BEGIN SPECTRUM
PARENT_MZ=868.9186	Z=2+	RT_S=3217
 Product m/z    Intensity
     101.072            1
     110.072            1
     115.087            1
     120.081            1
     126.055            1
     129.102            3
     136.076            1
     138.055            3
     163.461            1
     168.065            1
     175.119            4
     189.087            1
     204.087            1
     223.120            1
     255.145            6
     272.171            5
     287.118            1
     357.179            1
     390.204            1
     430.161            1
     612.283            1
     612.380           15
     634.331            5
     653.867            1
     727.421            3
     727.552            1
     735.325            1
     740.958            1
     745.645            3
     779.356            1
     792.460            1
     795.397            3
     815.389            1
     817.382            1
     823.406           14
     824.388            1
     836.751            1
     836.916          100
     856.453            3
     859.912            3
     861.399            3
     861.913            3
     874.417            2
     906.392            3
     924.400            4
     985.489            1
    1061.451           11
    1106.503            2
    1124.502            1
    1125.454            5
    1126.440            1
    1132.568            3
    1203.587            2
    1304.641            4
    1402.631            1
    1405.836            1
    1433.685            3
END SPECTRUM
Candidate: M[Oxidation]RETAFEEDVQLPR (prob. 99%)
Formula: C73H117N21O26S
Precursor mass error: +1.6 ppm
Share of listed intensity explained: 71%
Cleavages seen: 11 of 13
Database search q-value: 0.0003
Protein: G protein-coupled receptor class C group 5 member B (GPRC5B, A0A8D1MV48)
Species: Sus scrofa
Neutral mass: 1735.823 Da
Residues whose order the peaks leave open: V10-L12
What each peak is: 101.072 -> Q immonium | 120.081 -> F immonium | 175.119 -> y(1) | 255.145 -> y(2)-NH3 | 272.171 -> y(2) | 287.118 -> b(2)-NH3 | 612.380 -> y(5) | 727.421 -> y(6) | 735.325 -> b(6)-NH3 | 795.397 -> y(13)(2+) | 817.382 -> b(7)-CH4SO | 836.916 -> p-CH4SO(2+) | 856.453 -> y(7) | 859.912 -> p-H2O(2+) | 985.489 -> y(8) | 1061.451 -> b(9)-CH4SO | 1125.454 -> b(9) | 1132.568 -> y(9) | 1203.587 -> y(10) | 1304.641 -> y(11) | 1433.685 -> y(12)

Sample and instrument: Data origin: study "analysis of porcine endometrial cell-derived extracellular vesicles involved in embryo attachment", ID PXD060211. Sample origin: Sus scrofa domesticus. The study asks how hormone treatment of primary porcine endometrial cells changes the protein cargo of their secreted extracellular vesicles and their effect on embryo attachment. Vesicles from untreated cells and from cells treated with diestrus-like estradiol plus progesterone were compared by proteomics, with three biological replicates per group. The proteins underwent trypsin digestion. Instrument = Q Exactive.